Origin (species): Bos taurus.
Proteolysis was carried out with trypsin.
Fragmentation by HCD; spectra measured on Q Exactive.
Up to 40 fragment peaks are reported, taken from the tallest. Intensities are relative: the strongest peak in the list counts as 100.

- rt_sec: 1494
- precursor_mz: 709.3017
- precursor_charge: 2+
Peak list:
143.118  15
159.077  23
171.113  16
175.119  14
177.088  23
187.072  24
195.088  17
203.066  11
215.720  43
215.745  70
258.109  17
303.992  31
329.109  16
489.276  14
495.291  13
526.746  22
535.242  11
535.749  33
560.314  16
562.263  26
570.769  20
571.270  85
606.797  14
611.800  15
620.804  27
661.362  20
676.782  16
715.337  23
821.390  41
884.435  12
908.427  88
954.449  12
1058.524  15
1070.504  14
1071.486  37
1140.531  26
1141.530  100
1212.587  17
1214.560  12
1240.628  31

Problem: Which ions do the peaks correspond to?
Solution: y_1 175.119; b_2 203.066; b_4-H2O 329.109; y_4 489.276; y_5 560.314; y_6 661.362; y_7 821.390; y_8 908.427; y_9 1071.486

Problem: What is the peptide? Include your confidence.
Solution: DSGSYSC(+57.02)TATNVR
Probability correct: 0.99

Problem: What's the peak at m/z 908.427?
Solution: Assignment for m/z 908.427: y_8, i.e. the last 8 residues (SCTATNVR), charge 1+.

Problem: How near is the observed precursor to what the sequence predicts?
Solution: m/z (calc) = 709.3043; error = -3.6 ppm.